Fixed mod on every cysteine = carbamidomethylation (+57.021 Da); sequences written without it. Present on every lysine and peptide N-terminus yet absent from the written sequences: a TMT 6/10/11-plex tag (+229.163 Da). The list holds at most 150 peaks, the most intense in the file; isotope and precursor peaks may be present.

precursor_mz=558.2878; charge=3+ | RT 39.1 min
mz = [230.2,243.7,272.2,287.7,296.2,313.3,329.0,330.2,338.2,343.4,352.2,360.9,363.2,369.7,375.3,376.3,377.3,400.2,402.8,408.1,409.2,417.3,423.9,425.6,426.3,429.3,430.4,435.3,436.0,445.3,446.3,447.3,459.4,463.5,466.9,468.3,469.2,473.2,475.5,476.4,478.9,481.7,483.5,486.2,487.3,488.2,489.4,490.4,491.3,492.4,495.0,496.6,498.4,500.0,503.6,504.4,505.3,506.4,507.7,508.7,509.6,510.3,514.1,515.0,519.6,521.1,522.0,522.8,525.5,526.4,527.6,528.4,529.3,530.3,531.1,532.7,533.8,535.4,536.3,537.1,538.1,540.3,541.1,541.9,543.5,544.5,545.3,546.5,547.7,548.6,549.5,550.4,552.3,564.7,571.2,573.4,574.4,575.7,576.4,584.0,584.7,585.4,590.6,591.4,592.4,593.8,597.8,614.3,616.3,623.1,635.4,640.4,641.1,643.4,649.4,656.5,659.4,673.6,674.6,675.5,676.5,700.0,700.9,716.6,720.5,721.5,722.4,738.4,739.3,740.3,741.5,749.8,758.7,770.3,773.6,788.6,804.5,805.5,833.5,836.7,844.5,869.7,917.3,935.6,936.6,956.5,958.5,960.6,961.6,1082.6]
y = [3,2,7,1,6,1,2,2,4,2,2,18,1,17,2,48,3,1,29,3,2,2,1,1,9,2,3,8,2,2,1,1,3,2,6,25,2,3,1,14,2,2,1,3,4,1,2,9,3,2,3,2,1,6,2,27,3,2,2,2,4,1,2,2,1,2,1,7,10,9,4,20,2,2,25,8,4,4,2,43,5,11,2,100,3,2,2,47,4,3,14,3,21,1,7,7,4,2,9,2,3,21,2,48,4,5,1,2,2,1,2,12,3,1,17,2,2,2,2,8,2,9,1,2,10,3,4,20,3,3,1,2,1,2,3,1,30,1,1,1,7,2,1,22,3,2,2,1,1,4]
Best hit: QAVM[Oxidation]EMM[Oxidation]SQK
Certainty: high
Alternatives: none in contention
PTMs: oxidation on M4 and oxidation on M7
Elemental formula: C63[13C]8H123N15[15N]2O22S3
Calculated mass: 1671.8400 Da
Precursor mass error: +0.9 ppm
Explained intensity: 50%
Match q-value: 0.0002
Taxon: Homo sapiens
Measured neutral mass: 1671.842 Da
Order not shown by the fragments: Q1-V3
Peaks accounted for: 376.3 is y1+, 504.4 is y2+, 591.4 is y3+, 738.4 is y4+, 369.7 is y4++, 435.3 is y5++, 528.4 is b3+, 675.5 is b4+, 804.5 is b5+, 402.8 is b5++, 935.6 is b6+, 468.3 is b6++, 1082.6 is b7+, 541.9 is b7++, 585.4 is b8++, 487.3 is y2-NH3+, 720.5 is y4-H2O+, 426.3 is y5-H2O++, 576.4 is b8-H2O++, 640.4 is b9-H2O++, 649.4 is b9++ or y9-H2O++, 377.3 is y1+ M+1, 488.2 is y2-NH3+ M+1, 505.3 is y2+ M+1, 529.3 is b3+ M+1, 592.4 is y3+ M+1, 676.5 is b4+ M+1, 739.3 is y4+ M+1, 805.5 is b5+ M+1, 936.6 is b6+ M+1

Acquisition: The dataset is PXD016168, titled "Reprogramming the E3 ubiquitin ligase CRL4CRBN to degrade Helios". The sample analysed here came from Homo sapiens. Recorded for this sample: run type: fraction series; strain: Jurkat; material: cells; health: T-cell acute lymphoblastic leukemia cell line; time: 4 hours; tmt channels: vehicle (DMSO) x3, ALV1 1 µM, ALV2 1 µM; fraction: 20. Peptides were produced with trypsin as the protease. MS/MS on Orbitrap Fusion Lumos, fragmentation by CID. Fragment m/z values are accurate only to about 0.5.